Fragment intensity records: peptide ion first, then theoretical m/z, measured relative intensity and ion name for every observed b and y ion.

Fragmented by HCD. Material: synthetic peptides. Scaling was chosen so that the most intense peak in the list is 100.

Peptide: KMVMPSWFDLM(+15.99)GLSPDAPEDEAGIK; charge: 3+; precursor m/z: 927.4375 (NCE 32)
147.11	7	y1
260.14	2	b2
317.22	5	y3
359.21	9	b3
388.26	11	y4
429.71	9	y8^2
465.23	4	y9^2
490.25	40	b4
517.30	19	y5
561.76	3	b9^2
571.27	31	y11^2
614.79	9	y12^2
632.33	12	y6
674.34	6	b6
691.82	2	b11^2
720.33	4	b12^2
761.37	5	y7
858.42	77	y8
860.42	14	b7
887.41	2	y17^2
929.46	40	y9
1007.48	7	b8
1044.48	24	y10
1122.51	21	b9
1141.54	100	y11
1228.57	50	y12
1235.60	12	b10
1341.65	4	y13
1382.63	4	b11
1398.67	12	y14
1439.65	7	b12
1545.71	3	y15
1552.74	4	b13
1639.77	3	b14

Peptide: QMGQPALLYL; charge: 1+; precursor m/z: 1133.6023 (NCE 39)
260.11	24	b2
295.17	18	y2
317.13	100	b3
445.19	12	b4
613.28	9	b6

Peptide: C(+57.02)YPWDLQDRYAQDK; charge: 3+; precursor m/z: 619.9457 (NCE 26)
147.11	2	y1
262.14	1	y2
324.10	10	b2
390.20	1	y3
461.24	1	y4
512.25	16	y8^2
568.79	4	y9^2
624.30	1	y5
626.30	4	y10^2
719.34	6	y11^2
767.87	100	y12^2
780.40	2	y6
849.40	2	y13^2
895.43	1	y7
1251.60	1	y10

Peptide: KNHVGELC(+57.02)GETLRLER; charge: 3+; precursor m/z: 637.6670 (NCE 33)
175.12	43	y1
243.15	6	b2
380.20	6	b3
394.24	4	y6^2
417.25	5	y3
479.27	5	b4
567.29	5	y9^2
623.83	16	y10^2
688.35	8	y11^2
716.86	100	y12^2
766.40	52	y13^2
834.93	25	y14^2
891.95	11	y15^2

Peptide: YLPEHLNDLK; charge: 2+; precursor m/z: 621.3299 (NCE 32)
147.11	15	y1
260.20	41	y2
277.15	13	b2
370.21	11	y6^2
374.21	1	b3
375.22	2	y3
434.73	3	y7^2
483.26	100	y8^2
489.27	9	y4
491.74	1	b8^2
539.80	7	y9^2
602.35	11	y5
640.31	1	b5
739.41	22	y6
753.39	1	b6
867.44	1	b7
868.45	7	y7
965.51	59	y8
982.46	4	b8
1078.59	1	y9
1095.55	1	b9

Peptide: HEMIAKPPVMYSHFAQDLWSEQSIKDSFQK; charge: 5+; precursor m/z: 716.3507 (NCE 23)
147.11	18	y1
267.11	37	b2
355.69	5	b6^2
398.15	9	b3
404.21	53	b7^2
433.24	3	y7^2
452.74	4	b8^2
502.27	11	b9^2
507.92	24	b13^3
509.27	16	y4
511.23	23	b4
540.79	22	y9^2
556.94	32	b14^3
567.79	4	b10^2
580.62	44	b15^3
582.27	46	b5
623.30	21	b16^3
624.30	20	y5
648.83	25	y11^2
649.33	17	b11^2
661.65	45	b17^3
686.34	16	y17^3
692.84	5	b12^2
699.34	29	b18^3
710.37	100	b6
741.86	33	y12^2
752.39	16	y6
761.03	6	y19^3
761.37	36	b19^3
761.37	36	b13^2
790.38	8	b20^3
798.41	16	y13^2
834.90	16	b14^2
855.92	20	y14^2
865.48	7	y7
919.95	19	y15^2
924.44	34	y23^3
952.51	11	y8
955.47	27	y16^2
956.79	27	y24^3
1029.00	7	y17^2
1048.51	7	b18^2

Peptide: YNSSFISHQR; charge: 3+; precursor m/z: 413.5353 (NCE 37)
175.12	30	y1
220.62	10	y3^2
264.14	12	y4^2
278.11	5	b2
303.18	18	y2
320.68	5	y5^2
440.24	21	y3
527.27	100	y4
640.35	48	y5
787.42	19	y6
874.45	11	y7
961.48	2	y8